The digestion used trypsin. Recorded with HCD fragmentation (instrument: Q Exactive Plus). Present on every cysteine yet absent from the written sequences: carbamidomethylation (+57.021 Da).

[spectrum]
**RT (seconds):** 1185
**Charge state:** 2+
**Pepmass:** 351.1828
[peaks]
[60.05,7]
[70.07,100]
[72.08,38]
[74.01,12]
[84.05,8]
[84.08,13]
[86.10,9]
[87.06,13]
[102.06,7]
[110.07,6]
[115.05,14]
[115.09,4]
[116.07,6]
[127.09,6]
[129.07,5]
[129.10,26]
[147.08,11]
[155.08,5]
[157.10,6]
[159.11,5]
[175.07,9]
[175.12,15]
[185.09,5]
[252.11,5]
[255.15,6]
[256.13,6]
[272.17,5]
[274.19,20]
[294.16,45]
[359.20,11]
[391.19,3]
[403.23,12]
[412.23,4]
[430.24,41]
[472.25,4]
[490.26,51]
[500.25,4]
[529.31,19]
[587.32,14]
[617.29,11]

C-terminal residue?
Arginine [R].

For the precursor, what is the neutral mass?
Multiplying (m/z − 1.00728) by 2 gives a neutral mass of 700.351 Da.

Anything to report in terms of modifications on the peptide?
No.

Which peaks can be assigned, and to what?
175.12: y1 +R
274.19: y2 +V
403.23: y3 +E
490.26: y4 +S
587.32: y5 +P
294.16: y5^2
115.05: b2 +GG
472.25: y4-H2O
87.06: a2
127.09: GP-CO internal
155.08: GP internal
157.10: PS-CO internal
185.09: PS internal
60.05: imm(S)
70.07: imm(P)
72.08: imm(V)
84.05: imm(E-H2O)
102.06: imm(E)

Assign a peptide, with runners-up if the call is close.
GGPSEVR [0.98]